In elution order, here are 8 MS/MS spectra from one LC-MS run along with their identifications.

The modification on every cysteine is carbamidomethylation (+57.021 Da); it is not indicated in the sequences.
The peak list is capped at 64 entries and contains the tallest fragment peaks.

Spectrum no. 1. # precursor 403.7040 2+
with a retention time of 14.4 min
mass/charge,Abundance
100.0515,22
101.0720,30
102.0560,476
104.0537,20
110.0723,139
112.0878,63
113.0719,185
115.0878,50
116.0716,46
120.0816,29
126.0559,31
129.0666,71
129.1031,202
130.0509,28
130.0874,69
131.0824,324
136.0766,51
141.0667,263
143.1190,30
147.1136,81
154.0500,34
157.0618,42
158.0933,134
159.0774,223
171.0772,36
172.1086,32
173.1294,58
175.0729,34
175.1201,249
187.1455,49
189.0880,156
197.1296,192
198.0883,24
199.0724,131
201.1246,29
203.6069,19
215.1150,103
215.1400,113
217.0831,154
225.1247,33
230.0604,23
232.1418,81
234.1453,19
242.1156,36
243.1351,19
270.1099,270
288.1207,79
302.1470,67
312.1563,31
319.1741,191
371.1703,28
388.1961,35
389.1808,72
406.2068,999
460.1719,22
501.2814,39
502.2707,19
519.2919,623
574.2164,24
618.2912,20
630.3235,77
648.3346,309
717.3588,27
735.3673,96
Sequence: ASEISSGR
Confidence: high
Modified residues: none
Formula: C31H55N11O14
Calculated mass: 805.3930 Da
Cleavages seen: 7 of 7
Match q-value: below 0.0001
From protein: 30S ribosomal protein S1 (rpsA, A0ABR4RBB5)
Organism: Bordetella bronchiseptica
Precursor neutral mass: 805.393 Da
Residues whose order the peaks leave open: none
Peak annotations: Imm-E at 102.0560 | Imm-R-NH3 at 112.0878 | a2 at 131.0824 | b2-H2O at 141.0667 | int SS-H2O at 157.0618 | y1-NH3 at 158.0933 | b2 at 159.0774 | int IS-CO at 173.1294 | int SS at 175.0729 | y1 at 175.1201 | int SE-CO at 189.0880 | int SE-H2O at 199.0724 | int IS at 201.1246 | y4++ at 203.6069 | y2-NH3 at 215.1150 | int EI-CO at 215.1400 | int SE at 217.0831 | int EI-H2O at 225.1247 | y2 at 232.1418 | int EI at 243.1351 | b3-H2O at 270.1099 | b3 at 288.1207 | y3-NH3 at 302.1470 | y3 at 319.1741 | y4-H2O at 388.1961 | y4-NH3 at 389.1808 | y4 at 406.2068 | y5-H2O at 501.2814 | y5 at 519.2919 | y6-H2O at 630.3235 | y6 at 648.3346 | y7-H2O at 717.3588 | y7 at 735.3673

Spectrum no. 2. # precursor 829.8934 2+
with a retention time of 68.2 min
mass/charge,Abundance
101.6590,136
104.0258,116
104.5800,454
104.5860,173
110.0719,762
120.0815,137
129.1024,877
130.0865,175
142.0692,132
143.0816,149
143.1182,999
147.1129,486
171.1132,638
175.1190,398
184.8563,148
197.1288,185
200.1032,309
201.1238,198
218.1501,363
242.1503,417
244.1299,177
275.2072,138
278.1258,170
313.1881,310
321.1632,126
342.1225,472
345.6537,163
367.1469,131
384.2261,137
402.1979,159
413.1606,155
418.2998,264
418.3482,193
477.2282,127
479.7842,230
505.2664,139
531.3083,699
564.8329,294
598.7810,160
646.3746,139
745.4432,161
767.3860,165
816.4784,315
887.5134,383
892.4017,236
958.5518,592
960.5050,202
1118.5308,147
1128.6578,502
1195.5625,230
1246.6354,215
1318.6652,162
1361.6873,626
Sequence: M(ox)GHAGALISGGADTADAK
Confidence: fairly high
Modified residues: oxidation on M1
Formula: C67H111N21O26S
Calculated mass: 1657.7730 Da
Cleavages seen: 6 of 17
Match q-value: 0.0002
From protein: Succinate--CoA ligase [ADP-forming] subunit alpha (sucD, A0ABR4RC28)
Organism: Bordetella bronchiseptica
Precursor neutral mass: 1657.772 Da
Residues whose order the peaks leave open: M1-H3, G5-I8, S9-D13, T14-D16
Peak annotations: Imm-H at 110.0719 | y1-H2O at 129.1024 | y1-NH3 at 130.0865 | y1 at 147.1129 | int AGA at 200.1032 | y2-NH3 at 201.1238 | y2 at 218.1501 | int GAL at 242.1503 | b3-CH4SO at 278.1258 | int AGAL at 313.1881 | b3 at 342.1225 | b4 at 413.1606 | y5 at 505.2664 | b8 at 767.3860 | y10 at 892.4017 | y14 at 1246.6354

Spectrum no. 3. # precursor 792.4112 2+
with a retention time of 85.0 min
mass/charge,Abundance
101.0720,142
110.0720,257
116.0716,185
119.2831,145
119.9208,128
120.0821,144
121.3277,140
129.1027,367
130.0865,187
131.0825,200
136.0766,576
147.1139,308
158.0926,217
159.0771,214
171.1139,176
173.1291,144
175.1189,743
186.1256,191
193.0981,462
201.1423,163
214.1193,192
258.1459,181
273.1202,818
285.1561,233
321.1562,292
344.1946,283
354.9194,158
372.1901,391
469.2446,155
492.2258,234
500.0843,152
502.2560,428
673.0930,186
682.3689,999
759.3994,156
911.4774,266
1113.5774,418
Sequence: SANVVTTASAPPHGFK
Confidence: fairly high
Modified residues: none
Formula: C70H110N20O22
Calculated mass: 1582.8104 Da
Cleavages seen: 7 of 15
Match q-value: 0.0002
From protein: ABC transporter, substrate-binding protein, family 3 (L490_1192, A0ABR4R886)
Organism: Bordetella bronchiseptica
Precursor neutral mass: 1582.808 Da
Residues whose order the peaks leave open: S1-A2, A8-A10, P11-F15
Peak annotations: Imm-H at 110.0720 | Imm-F at 120.0821 | y1-H2O at 129.1027 | y1-NH3 at 130.0865 | a2 at 131.0825 | y1 at 147.1139 | b2 at 159.0771 | b3 at 273.1202 | int ANV at 285.1561 | a4 at 344.1946 | b4 at 372.1901 | y6 at 682.3689 | y9 at 911.4774 | y11 at 1113.5774

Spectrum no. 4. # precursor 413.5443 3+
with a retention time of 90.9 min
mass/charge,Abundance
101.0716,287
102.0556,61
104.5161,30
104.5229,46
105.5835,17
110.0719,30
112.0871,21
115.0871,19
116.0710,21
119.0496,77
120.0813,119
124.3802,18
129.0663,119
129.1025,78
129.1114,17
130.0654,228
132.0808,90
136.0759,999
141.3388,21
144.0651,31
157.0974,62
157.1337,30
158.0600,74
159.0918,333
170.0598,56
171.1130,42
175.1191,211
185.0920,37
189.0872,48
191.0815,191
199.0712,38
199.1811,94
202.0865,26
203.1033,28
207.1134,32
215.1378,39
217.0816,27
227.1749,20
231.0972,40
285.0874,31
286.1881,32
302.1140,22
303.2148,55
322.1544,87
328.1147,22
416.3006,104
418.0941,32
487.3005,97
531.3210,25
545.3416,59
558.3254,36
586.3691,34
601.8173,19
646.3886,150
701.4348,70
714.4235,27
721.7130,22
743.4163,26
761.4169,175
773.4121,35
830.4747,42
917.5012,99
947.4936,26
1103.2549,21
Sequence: GAYWDTEIKR
Confidence: high
Modified residues: none
Formula: C56H83N15O17
Calculated mass: 1237.6091 Da
Cleavages seen: 8 of 9
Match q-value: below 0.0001
From protein: Bifunctional protein PutA (putA, A0A0H3LL36)
Organism: Bordetella bronchiseptica
Precursor neutral mass: 1237.611 Da
Residues whose order the peaks leave open: G1-A2
Peak annotations: a2 at 101.0716 | Imm-E at 102.0556 | Imm-R-NH3 at 112.0871 | b2 at 129.0663 | Imm-Y at 136.0759 | Imm-W at 159.0918 | y1 at 175.1191 | int DT-CO at 189.0872 | int DT-H2O at 199.0712 | int TE-CO at 203.1033 | int DT at 217.0816 | int TE at 231.0972 | y2-NH3 at 286.1881 | int WD at 302.1140 | y2 at 303.2148 | y3 at 416.3006 | y4 at 545.3416 | y5 at 646.3886 | y6 at 761.4169 | y7 at 947.4936

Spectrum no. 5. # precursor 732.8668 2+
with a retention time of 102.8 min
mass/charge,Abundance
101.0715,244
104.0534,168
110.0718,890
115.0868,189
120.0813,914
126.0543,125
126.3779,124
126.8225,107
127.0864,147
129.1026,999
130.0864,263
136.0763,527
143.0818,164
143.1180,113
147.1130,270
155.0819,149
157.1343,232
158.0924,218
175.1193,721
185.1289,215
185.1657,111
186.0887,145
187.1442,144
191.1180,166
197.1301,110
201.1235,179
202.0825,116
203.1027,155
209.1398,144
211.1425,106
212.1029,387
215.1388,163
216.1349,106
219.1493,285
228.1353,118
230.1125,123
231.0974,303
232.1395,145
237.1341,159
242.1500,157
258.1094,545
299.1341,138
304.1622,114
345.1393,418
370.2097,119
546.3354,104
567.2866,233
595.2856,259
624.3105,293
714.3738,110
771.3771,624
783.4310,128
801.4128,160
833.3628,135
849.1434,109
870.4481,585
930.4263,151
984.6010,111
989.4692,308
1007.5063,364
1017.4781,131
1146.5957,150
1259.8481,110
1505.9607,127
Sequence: TENLHVFGSAAYR
Confidence: high
Modified residues: none
Formula: C65H97N19O20
Calculated mass: 1463.7157 Da
Cleavages seen: 8 of 12
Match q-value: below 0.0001
From protein: N-acetyltransferase YedL (L490_2797, A0ABR4RJM3)
Organism: Bordetella bronchiseptica
Precursor neutral mass: 1463.719 Da
Residues whose order the peaks leave open: T1-E2, S9-Y12
Peak annotations: Imm-H at 110.0718 | int AA-CO at 115.0868 | Imm-F at 120.0813 | Imm-Y at 136.0763 | int AA at 143.0818 | y1-NH3 at 158.0924 | y1 at 175.1193 | a2 at 203.1027 | int HV-CO at 209.1398 | int SAA-H2O at 212.1029 | int NL at 228.1353 | int SAA at 230.1125 | b2 at 231.0974 | int HV at 237.1341 | b3 at 345.1393 | y5 at 567.2866 | b5 at 595.2856 | y6 at 624.3105 | y7 at 771.3771 | y8 at 870.4481 | y9 at 1007.5063

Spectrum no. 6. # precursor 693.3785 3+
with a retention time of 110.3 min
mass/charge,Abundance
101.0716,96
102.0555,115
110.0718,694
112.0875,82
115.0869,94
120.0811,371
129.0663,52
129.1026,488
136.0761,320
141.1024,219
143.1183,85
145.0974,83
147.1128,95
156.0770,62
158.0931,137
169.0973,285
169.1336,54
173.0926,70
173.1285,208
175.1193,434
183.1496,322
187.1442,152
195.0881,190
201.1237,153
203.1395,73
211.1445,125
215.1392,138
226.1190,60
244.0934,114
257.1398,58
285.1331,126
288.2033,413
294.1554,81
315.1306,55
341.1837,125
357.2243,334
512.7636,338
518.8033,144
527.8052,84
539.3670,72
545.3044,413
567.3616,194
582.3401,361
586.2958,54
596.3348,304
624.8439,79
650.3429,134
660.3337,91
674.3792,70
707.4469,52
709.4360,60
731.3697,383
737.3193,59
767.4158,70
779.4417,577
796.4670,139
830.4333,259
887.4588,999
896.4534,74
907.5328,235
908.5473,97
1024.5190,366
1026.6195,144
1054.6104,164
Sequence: SLRPLPDKFHGVADQELR
Confidence: high
Modified residues: none
Formula: C92H148N28O27
Calculated mass: 2077.1069 Da
Cleavages seen: 13 of 17
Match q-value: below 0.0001
From protein: Lysine--tRNA ligase (lysS, Q7WK46)
Organism: Bordetella bronchiseptica
Precursor neutral mass: 2077.114 Da
Residues whose order the peaks leave open: S1-L2, P4-L5, P6-D7, Q15-E16
Peak annotations: Imm-Q at 101.0716 | Imm-E at 102.0555 | Imm-H at 110.0718 | Imm-R-NH3 at 112.0875 | Imm-F at 120.0811 | y1-NH3 at 158.0931 | a2 at 173.1285 | y1 at 175.1193 | int PL-CO at 183.1496 | int HG at 195.0881 | b2 at 201.1237 | int PL at 211.1445 | int DQ at 244.0934 | int FH-CO at 257.1398 | int FH at 285.1331 | y2 at 288.2033 | int HGV at 294.1554 | int ADQ at 315.1306 | int PDK at 341.1837 | b3 at 357.2243 | y9++ at 512.7636 | b9-H2O++ at 518.8033 | b9++ at 527.8052 | a5 at 539.3670 | y4 at 545.3044 | b5 at 567.3616 | y10++ at 586.2958 | b10++ at 596.3348 | b11++ at 624.8439 | y11++ at 650.3429 | y5 at 660.3337 | b12++ at 674.3792 | y6 at 731.3697 | b14++ at 767.4158 | b7 at 779.4417 | y7 at 830.4333 | y8 at 887.4588 | b8 at 907.5328 | y9 at 1024.5190 | b9 at 1054.6104

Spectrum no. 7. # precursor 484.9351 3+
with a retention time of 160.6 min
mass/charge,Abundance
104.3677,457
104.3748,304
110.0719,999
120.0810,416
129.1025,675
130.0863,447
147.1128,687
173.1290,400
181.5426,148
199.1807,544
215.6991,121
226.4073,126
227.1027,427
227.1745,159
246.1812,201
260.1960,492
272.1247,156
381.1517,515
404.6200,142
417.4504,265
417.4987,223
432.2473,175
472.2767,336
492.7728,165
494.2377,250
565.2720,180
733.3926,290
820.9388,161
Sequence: LLDGAHIAMVGDLK
Confidence: fairly high
Modified residues: none
Formula: C64H109N17O19S
Calculated mass: 1451.7806 Da
Cleavages seen: 5 of 13
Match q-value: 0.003
From protein: Aspartate carbamoyltransferase (pyrB_1, A0ABR4RD14)
Organism: Bordetella bronchiseptica
Precursor neutral mass: 1451.783 Da
Residues whose order the peaks leave open: D3-I7, A8-V10, G11-D12
Peak annotations: Imm-H at 110.0719 | y1-H2O at 129.1025 | y1-NH3 at 130.0863 | y1 at 147.1128 | a2 at 199.1807 | b2 at 227.1745 | y2 at 260.1960 | int VGD at 272.1247 | int DGAH at 381.1517 | y4 at 432.2473 | y7 at 733.3926

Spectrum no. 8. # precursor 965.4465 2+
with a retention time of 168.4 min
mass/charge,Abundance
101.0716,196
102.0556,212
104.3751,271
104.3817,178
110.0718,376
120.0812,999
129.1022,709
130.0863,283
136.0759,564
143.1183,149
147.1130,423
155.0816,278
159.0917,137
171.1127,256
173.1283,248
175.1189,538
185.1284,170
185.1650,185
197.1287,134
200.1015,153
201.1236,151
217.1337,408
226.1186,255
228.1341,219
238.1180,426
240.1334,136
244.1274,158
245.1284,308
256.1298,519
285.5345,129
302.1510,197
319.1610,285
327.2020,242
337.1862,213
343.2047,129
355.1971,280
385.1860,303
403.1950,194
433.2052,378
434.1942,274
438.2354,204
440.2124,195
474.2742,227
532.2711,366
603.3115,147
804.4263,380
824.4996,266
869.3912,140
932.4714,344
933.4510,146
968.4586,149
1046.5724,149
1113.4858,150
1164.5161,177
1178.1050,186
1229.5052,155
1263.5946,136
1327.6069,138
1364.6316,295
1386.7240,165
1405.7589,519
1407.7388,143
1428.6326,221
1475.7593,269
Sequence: FPGTVTVDGDYM(ox)VVNGDK
Confidence: high
Modified residues: oxidation on M12
Formula: C84H128N20O30S
Calculated mass: 1928.8826 Da
Cleavages seen: 10 of 17
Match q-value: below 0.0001
From protein: Glyceraldehyde-3-phosphate dehydrogenase (gap, A0ABR4R983)
Organism: Bordetella bronchiseptica
Precursor neutral mass: 1928.878 Da
Residues whose order the peaks leave open: F1-P2, V7-D8, G9-V13, G16-D17
Peak annotations: Imm-F at 120.0812 | y1-H2O at 129.1022 | y1-NH3 at 130.0863 | Imm-Y at 136.0759 | y1 at 147.1130 | a2 at 217.1337 | int PGT-H2O at 238.1180 | y2-H2O at 244.1274 | b2 at 245.1284 | int PGT at 256.1298 | b3 at 302.1510 | y3 at 319.1610 | int PGTV at 355.1971 | b4-H2O at 385.1860 | b4 at 403.1950 | y4 at 433.2052 | y5 at 532.2711 | b6 at 603.3115 | precursor-CH4SO++ at 933.4510 | y10 at 1113.4858 | y11-CH4SO at 1164.5161 | y13-CH4SO at 1364.6316 | y13 at 1428.6326

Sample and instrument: In terms of species, the sample is from Bordetella bronchiseptica. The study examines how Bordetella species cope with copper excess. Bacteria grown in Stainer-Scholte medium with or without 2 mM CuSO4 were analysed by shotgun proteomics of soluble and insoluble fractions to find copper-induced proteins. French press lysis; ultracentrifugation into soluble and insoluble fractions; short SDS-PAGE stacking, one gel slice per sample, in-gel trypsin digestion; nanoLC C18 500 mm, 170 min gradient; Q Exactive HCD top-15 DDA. Proteolysis: trypsin. Instrument used: Q Exactive.